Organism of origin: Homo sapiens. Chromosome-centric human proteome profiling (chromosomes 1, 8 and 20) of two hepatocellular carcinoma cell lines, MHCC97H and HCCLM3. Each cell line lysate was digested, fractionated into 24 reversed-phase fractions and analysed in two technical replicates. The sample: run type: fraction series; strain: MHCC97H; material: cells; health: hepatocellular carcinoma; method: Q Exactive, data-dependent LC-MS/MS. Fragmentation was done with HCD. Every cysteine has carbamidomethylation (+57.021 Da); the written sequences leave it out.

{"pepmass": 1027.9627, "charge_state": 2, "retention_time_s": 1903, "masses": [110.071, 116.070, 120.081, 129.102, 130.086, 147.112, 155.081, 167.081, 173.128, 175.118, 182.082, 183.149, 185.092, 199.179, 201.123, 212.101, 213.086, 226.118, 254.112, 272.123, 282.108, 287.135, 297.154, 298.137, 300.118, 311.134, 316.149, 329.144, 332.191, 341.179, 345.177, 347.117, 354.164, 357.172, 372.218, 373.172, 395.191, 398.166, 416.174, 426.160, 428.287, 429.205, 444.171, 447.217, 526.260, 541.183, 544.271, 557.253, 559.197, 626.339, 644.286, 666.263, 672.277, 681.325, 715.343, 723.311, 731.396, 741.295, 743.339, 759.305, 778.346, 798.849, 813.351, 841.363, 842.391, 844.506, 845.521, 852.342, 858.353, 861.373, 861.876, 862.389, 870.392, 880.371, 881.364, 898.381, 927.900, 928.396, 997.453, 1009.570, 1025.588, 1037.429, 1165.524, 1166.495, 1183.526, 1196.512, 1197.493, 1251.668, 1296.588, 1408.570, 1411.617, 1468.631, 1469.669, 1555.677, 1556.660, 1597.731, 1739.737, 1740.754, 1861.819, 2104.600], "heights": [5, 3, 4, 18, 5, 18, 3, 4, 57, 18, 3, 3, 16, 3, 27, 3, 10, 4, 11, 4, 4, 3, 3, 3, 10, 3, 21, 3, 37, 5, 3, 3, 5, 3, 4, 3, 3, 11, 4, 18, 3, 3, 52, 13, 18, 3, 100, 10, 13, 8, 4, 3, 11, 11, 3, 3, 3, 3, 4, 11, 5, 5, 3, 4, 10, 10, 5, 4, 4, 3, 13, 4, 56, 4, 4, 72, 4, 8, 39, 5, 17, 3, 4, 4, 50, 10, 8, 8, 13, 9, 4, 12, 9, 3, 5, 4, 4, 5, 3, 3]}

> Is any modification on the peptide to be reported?
Yes. To be listed: deamidation on N16.

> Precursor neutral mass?
2053.911 Da; that is (m/z − 1.00728) times 2.

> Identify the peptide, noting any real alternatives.
#1 SIDPSSGDIWVGCHPN[Deamidated]GQK - 98%

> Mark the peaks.
544.271 [y5], 898.381 [y8], 173.128 [a2], 870.392 [y16²⁺], 444.171 [PSSGD internal], 1183.526 [y10], 997.453 [y9], 332.191 [y3], 201.123 [b2], 316.149 [b3], 147.112 [y1], 129.102 [y1-H2O], 185.092 [PS internal], 861.876 [y16-NH3²⁺], 447.217 [y4], 398.166 [PN[Deamidated]GQ internal], 759.305 [b8], 254.112 [PSS-H2O internal], 681.325 [y6], 557.253 [PSSGDI internal], 213.086 [DP internal], 300.118 [DPS internal], 928.396 [y17²⁺ isotope], 130.086 [y1-NH3], 110.071 [Imm-H], 778.346 [y14²⁺], 927.900 [y17²⁺], 881.364 [y8-NH3], 644.286 [b7], 167.081 [PS-H2O internal], 282.108 [DPS-H2O internal], 841.363 [y7], 272.123 [PSS internal], 1166.495 [y10-NH3], 1411.617 [y12], 395.191 [b4-H2O], 741.295 [b8-H2O], 429.205 [y4-H2O], 347.117 [SSGD internal], 861.373 [y16-H2O²⁺], 1555.677 [y14], 329.144 [PSSG internal], 813.351 [y15-NH3²⁺], 373.172 [SGDI internal], 298.137 [b3-H2O]

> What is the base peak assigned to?
Ion y5 is the peak at m/z 544.271: the last 5 residues (PNGQK), charge 1+.

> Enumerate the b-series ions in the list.
b2, b3, b7 and b8.

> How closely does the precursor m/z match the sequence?
Theory gives m/z 1027.9655; the error is then -2.7 ppm.